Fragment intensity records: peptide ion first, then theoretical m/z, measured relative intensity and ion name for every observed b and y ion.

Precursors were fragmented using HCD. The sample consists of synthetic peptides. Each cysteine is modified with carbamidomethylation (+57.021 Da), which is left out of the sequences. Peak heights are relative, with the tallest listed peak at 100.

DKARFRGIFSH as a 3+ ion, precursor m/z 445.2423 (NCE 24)
156.077	82	y_1
243.109	4	y_2
244.129	1	b_2
387.722	8	b_6^2+
416.233	3	b_7^2+
432.230	2	y_7^2+
472.775	3	b_8^2+
503.261	2	y_4
545.799	7	y_9^2+
546.309	19	b_9^2+
560.283	3	y_5
589.825	100	b_10^2+

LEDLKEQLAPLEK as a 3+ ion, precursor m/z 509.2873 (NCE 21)
147.113	1	y_1
243.134	32	b_2
243.650	2	y_4^2+
276.155	1	y_2
279.168	1	y_5^2+
335.710	1	y_6^2+
358.161	3	b_3
364.695	1	b_6^2+
389.239	1	y_3
399.740	1	y_7^2+
428.724	2	b_7^2+
485.266	3	b_8^2+
486.292	12	y_4
520.785	3	b_9^2+
528.308	5	y_9^2+
557.329	5	y_5
569.311	1	b_10^2+
584.850	10	y_10^2+
599.340	1	b_5
625.853	1	b_11^2+
642.364	100	y_11^2+
670.413	2	y_6
690.374	1	b_12^2+
706.885	35	y_12^2+
856.441	1	b_7
927.515	2	y_8
969.525	1	b_8
1040.562	1	b_9
1055.609	1	y_9
1137.615	1	b_10

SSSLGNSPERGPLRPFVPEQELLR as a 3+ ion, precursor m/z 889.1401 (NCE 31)
175.071	8	b_2
175.119	67	y_1
262.103	13	b_3
288.203	5	y_2
401.287	29	y_3
432.209	4	b_5
442.745	10	y_7^2+
633.284	7	b_7
658.388	30	y_5
692.391	4	y_11^2+
719.873	100	b_14^2+
787.431	3	y_6
797.459	9	y_13^2+
825.970	30	y_14^2+
841.934	6	b_16^2+
859.379	5	b_9
884.484	71	y_7
891.468	26	b_17^2+
904.021	25	y_15^2+
983.552	7	y_8
1004.516	28	b_19^2+
1015.480	6	b_10
1068.545	8	b_20^2+
1133.067	40	b_21^2+
1146.116	4	y_20^2+
1189.609	17	b_22^2+
1227.673	49	y_10
1246.151	26	b_23^2+
1246.174	26	y_22^2+

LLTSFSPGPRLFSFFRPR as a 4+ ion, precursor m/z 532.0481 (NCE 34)
175.119	4	y_1
227.175	14	b_2
272.172	2	y_2
328.223	2	b_3
441.588	2	y_10^3+
492.946	9	y_12^3+
521.956	7	y_13^3+
570.979	22	y_14^3+
599.990	38	y_15^3+
633.672	100	y_16^3+
671.367	11	y_17^3+
690.388	2	y_11^2+
722.410	2	y_5
738.915	26	y_12^2+
782.431	13	y_13^2+
855.965	14	y_14^2+
899.481	10	y_15^2+
900.483	5	b_9

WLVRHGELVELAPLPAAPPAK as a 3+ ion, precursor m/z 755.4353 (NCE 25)
147.113	3	y_1
242.150	1	y_5^2+
300.171	2	b_2
326.195	23	y_7^2+
412.255	32	y_4
431.263	13	y_9^2+
439.735	8	b_7^2+
466.782	4	y_10^2+
483.293	4	y_5
496.277	24	b_8^2+
545.811	27	b_9^2+
610.333	99	b_10^2+
651.382	67	y_7
666.875	88	b_11^2+
702.393	79	b_12^2+
750.920	3	b_13^2+
764.466	4	y_8
807.462	7	b_14^2+
861.519	100	y_9
878.463	4	b_7
927.025	3	b_17^2+
932.556	20	y_10
991.547	5	b_8
1045.641	8	y_11
1090.616	5	b_9
1174.683	5	y_12
1219.658	5	b_10
1332.742	3	b_11

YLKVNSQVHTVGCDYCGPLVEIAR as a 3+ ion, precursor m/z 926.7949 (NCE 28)
175.119	20	y_1
246.156	13	y_2
277.155	28	b_2
359.240	19	y_3
399.248	7	y_7^2+
405.250	26	b_3
488.283	36	y_4
504.318	54	b_4
535.293	22	b_9^2+
585.817	23	b_10^2+
587.351	17	y_5
618.361	9	b_5
635.351	20	b_11^2+
663.862	7	b_12^2+
797.488	56	y_7
801.391	35	b_14^2+
804.879	6	y_14^2+
833.452	10	b_7
854.509	100	y_8
923.932	37	y_16^2+
932.520	15	b_8
973.467	11	y_17^2+
991.448	12	b_17^2+
1014.540	65	y_9
1069.579	18	b_9
1081.012	10	y_19^2+
1138.033	31	y_20^2+
1177.603	35	y_10
1187.568	43	y_21^2+
1251.615	25	y_22^2+
1292.630	25	y_11
1452.661	11	y_12
1509.682	63	y_13
1608.751	10	y_14
1709.799	13	y_15

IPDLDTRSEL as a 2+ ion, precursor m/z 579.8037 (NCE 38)
132.102	49	y_1
211.144	3	b_2
326.171	12	b_3
504.278	3	y_4
514.256	3	b_9^2+
523.262	25	y_9^2+
605.325	95	y_5
720.352	42	y_6
833.436	61	y_7
948.463	100	y_8
1045.516	39	y_9

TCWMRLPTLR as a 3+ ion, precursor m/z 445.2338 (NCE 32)
175.119	15	y_1
243.655	2	y_4^2+
262.086	9	b_2
288.203	3	y_2
368.157	2	b_5^2+
378.248	6	y_6^2+
389.251	4	y_3
443.768	26	y_7^2+
448.165	1	b_3
473.225	1	b_7^2+
486.303	17	y_4
536.808	100	y_8^2+
599.388	6	y_5
616.823	44	y_9^2+
735.307	2	b_5
848.391	1	b_6
886.529	1	y_7
945.443	1	b_7

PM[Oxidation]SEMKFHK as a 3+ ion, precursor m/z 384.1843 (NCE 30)
147.113	100	y_1
245.095	60	b_2
284.172	63	y_2
332.127	30	b_3
345.691	32	y_5^2+
410.213	8	y_6^2+
431.240	73	y_3
453.729	52	y_7^2+
461.170	58	b_4
527.246	27	y_8^2+
559.335	46	y_4
690.376	12	y_5
819.418	30	y_6

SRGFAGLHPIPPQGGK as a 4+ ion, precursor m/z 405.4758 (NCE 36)
131.081	6	y_3^2+
147.113	74	y_1
204.134	24	y_2
261.156	49	y_3
292.164	7	y_6^2+
413.720	92	b_8^2+
448.230	8	b_4
462.246	42	b_9^2+
486.267	31	y_5
518.788	37	b_10^2+
576.289	9	b_6
583.320	21	y_6
689.373	100	b_7
826.432	54	b_8

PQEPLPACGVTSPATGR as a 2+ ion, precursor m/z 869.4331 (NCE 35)
175.119	10	y_1
226.119	67	b_2
232.140	3	y_2
333.188	2	y_3
355.161	61	b_3
452.214	11	b_4
501.278	16	y_5
565.298	9	b_5
587.288	22	y_12^2+
588.310	8	y_6
643.830	4	y_13^2+
689.358	15	y_7
692.356	3	y_14^2+
788.426	5	y_8
845.448	19	y_9
1005.478	19	y_10
1076.515	12	y_11
1173.568	100	y_12
1286.652	6	y_13
1383.705	58	y_14
1512.748	11	y_15

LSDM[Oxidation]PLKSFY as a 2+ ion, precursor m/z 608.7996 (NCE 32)
182.081	70	y_1
201.123	26	b_2
316.150	57	b_3
329.150	23	y_2
377.710	7	y_6^2+
451.228	9	y_7^2+
463.186	24	b_4
544.277	48	y_4
560.238	12	b_5
657.361	9	y_5
673.323	8	b_6
754.413	100	y_6
801.417	3	b_7
888.450	10	b_8
901.449	8	y_7
1016.476	10	y_8
1035.518	7	b_9
1103.508	13	y_9